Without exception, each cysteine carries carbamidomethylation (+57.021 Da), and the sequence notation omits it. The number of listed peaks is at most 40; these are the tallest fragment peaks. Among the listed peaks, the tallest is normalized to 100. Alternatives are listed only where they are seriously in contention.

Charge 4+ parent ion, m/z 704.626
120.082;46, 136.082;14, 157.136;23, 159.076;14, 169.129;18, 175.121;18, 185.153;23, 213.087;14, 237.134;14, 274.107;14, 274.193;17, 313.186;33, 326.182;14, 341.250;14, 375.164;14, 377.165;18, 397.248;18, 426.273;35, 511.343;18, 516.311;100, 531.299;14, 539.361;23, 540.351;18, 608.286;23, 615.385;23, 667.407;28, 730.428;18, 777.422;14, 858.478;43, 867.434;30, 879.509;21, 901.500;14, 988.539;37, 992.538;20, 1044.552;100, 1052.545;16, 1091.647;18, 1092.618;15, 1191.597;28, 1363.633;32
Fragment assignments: {"120.082": "immonium F", "157.136": "a2", "159.076": "int. TG", "175.121": "y1", "213.087": "int. PD", "274.193": "y2", "313.186": "b3", "426.273": "b4", "516.311": "y4", "539.361": "b5", "615.385": "y5", "667.407": "b6", "858.478": "y7", "879.509": "b8", "1044.552": "y9", "1091.647": "b10", "1191.597": "y10", "1363.633": "y12"}
Peptide: ALQLLQPDLVLFTGDFGEENVELVR
Match confidence: high
PTMs: none
Backbone bonds with an ion: 14 of 24
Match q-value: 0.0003
Source protein: Metallophos domain-containing protein (E5676_scaffold285G00820, A0A5D3BFP4)
Protein positions: 58-82
Protein's organism: Cucumis melo
Observed mass: 2814.475 Da

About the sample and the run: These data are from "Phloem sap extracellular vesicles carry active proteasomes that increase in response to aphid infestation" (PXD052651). The sample was sourced from Cucumis melo var. momordica. Experimental condition: material: phloem sap extracellular vesicles. Digestion protease: trypsin. Spectra from TripleTOF 5600.